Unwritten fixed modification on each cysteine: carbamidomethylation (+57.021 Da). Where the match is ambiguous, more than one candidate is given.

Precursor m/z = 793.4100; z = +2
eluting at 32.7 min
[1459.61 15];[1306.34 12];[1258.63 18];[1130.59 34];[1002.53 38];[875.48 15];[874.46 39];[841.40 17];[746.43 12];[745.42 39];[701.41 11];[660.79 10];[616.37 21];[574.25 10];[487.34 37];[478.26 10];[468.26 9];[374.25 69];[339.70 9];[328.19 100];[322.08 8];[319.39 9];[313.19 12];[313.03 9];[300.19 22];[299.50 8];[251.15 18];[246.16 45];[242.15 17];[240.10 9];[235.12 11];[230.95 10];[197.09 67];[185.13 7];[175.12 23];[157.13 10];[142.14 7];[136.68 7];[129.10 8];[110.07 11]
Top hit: (+42.01)-TALQQQEEEIKAR, secure, 99%
Mods: acetylation on the N-terminus
Formula: C66H112N20O25
Error: -3.3 ppm
Source protein: KN motif and ankyrin repeat domain-containing protein 4 (KANK4, Q5T7N3)
Organism: Homo sapiens
Neutral mass: 1584.805 Da
Ions assigned: AL-CO internal at 157.13, y_1 at 175.12, AL internal at 185.13, b_2-H2O at 197.09, LQ internal at 242.15, y_2 at 246.16, a_3 at 300.19, ALQ internal at 313.19, b_3 at 328.19, y_3 at 374.25, y_4 at 487.34, y_5 at 616.37, y_6 at 745.42, b_7 at 841.40, y_7 at 874.46, y_8 at 1002.53, y_9 at 1130.59, y_10 at 1258.63

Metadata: The specimen is from Homo sapiens. The peptides come from proteins digested with trypsin. Method used for fragmentation: HCD.